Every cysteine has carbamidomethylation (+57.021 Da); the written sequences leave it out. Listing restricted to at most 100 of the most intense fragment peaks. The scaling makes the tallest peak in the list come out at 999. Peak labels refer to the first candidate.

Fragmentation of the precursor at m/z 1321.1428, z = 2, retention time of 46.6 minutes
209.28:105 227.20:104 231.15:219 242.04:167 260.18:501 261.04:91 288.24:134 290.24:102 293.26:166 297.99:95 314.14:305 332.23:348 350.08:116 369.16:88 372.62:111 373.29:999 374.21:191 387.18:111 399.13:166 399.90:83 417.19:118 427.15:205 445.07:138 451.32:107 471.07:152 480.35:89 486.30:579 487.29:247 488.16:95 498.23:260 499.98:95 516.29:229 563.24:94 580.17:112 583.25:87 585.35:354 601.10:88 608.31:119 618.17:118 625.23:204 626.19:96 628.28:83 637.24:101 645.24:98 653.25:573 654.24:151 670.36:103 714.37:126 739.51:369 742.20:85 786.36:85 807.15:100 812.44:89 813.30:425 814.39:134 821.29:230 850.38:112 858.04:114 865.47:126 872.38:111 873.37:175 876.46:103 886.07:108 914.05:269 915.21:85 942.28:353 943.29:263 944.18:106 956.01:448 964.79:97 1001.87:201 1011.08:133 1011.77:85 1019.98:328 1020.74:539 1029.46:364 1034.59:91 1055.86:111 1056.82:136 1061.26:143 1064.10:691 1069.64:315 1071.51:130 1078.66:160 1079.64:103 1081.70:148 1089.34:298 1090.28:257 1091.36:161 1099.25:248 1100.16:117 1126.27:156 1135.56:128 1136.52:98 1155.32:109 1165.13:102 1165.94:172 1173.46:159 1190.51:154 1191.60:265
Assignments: 260.18 y2 +LK, 373.29 y3 +L, 486.30 y4 +I, 585.35 y5 +V, 714.37 y6 +E, 872.38 y8 +GT, 850.38 y15 2+, 231.15 b2 +TE, 332.23 b3 +T, 445.07 b4 +I, 516.29 b5 +A, 653.25 b6 +H, 813.30 b7 +C, 942.28 b8 +E, 1089.34 b9 +F, 1190.51 b10 +T, 739.51 b13 2+ +TGE, 314.14 b3-H2O, 427.15 b4-H2O, 498.23 b5-H2O, 417.19 a4, 625.23 a6, 374.21 y3 13C, 487.29 y4 13C, 654.24 b6 13C, 814.39 b7 13C, 943.29 b8 13C, 1090.28 b9 13C
Candidate: TETIAHCEFTTGEYEGTEVILLK (confidence 99%)
Elemental formula: C116H181N27O41S
Calculated mass: 2640.2629 Da
Precursor mass error: +3.1 ppm
Explained intensity: 43%
Bond coverage: 16 of 22
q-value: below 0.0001
Source protein: 5'-methylthioadenosine/S-adenosylhomocysteine nucleosidase (mtnN, O32028)
Position in protein: 25-47
Organism: Bacillus subtilis
Precursor neutral mass: 2640.271 Da
Residues the ladder does not order: T1-E2, T11-E13, Y14-E15, G16-T17, L22-K23

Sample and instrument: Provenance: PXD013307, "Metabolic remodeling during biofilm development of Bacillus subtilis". The origin of the sample is Bacillus subtilis subsp. subtilis NCIB 3610 = ATCC 6051 = DSM 10. Recorded for this sample: strain: NCIB 3610; material: pellicle biofilm cells; time: 28 h. Cleaved with trypsin. Precursors were fragmented using HCD. Low-resolution MS/MS; allow 0.5 m/z on fragment masses.